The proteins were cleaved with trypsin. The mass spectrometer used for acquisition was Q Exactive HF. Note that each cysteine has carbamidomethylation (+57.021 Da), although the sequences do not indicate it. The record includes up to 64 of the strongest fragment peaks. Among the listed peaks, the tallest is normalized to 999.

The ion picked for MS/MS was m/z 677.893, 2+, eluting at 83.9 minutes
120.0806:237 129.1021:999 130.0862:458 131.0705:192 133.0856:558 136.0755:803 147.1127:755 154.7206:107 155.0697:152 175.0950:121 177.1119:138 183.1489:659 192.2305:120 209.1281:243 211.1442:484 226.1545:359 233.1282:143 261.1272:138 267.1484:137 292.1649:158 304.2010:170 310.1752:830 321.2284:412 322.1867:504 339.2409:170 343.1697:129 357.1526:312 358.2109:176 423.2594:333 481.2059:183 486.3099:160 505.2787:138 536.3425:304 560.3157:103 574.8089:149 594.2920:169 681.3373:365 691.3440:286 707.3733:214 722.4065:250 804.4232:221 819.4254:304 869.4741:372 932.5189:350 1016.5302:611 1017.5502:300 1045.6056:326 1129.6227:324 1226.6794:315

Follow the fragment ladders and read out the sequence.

At charge 2+, a precursor m/z of 677.893 gives a neutral mass of 1353.771 Da.

Beginning at water plus a proton (19.018), read the y ions from the C-terminus:
y1 147.1127: +128.0949 = K
y2 310.1752: +163.0625 = Y
y3 423.2594: +113.0842 = L/I
y4 536.3425: +113.0831 = L/I
y? 722.4065: +186.0640 = a gap consistent with W, or A + D, or E + G
y? 869.4741: +147.0676 = F
y? 1129.6227: +260.1486 = a gap consistent with F + L/I
y? 1226.6794: +97.0567 = P
Spacing between the final y ion and MH+: 128.10 = K

b ladder, starting at 1.007 for a proton, read from the N-terminus:
b2 226.1545: +225.1472 = a gap consistent with K + P
b3 339.2409: +113.0864 = L/I
b4 486.3099: +147.0690 = F
b? 932.5189: +446.2090 = a gap (residues unknown)
b? 1045.6056: +113.0867 = L/I
Gap from the last b ion to MH+ - H2O: 291.16 = a gap consistent with K + Y

What the steps support is KPLFF{186.0640}LLYK; they leave the rest open. Read L as L or I.

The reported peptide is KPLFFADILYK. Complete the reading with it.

The gap of 186.0640 is AD, calculated 186.064.
Total: 1353.770 Da calculated, 1353.771 Da from the precursor.

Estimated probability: 0.99
Peak identities: F immonium (120.0806) | y1-H2O (129.1021) | y1-NH3 (130.0862) | Y immonium (136.0755) | y1 (147.1127) | internal PL-CO (183.1489) | b2-NH3 (209.1281) | internal PL (211.1442) | b2 (226.1545) | y2-H2O (292.1649) | y2 (310.1752) | b3-H2O (321.2284) | b3 (339.2409) | internal PLF (358.2109) | y3 (423.2594) | internal FFAD (481.2059) | b4 (486.3099) | internal PLFF (505.2787) | y4 (536.3425) | internal PLFFAD (691.3440) | y6 (722.4065) | y7 (869.4741) | b8 (932.5189) | b9 (1045.6056) | y9 (1129.6227) | y10 (1226.6794)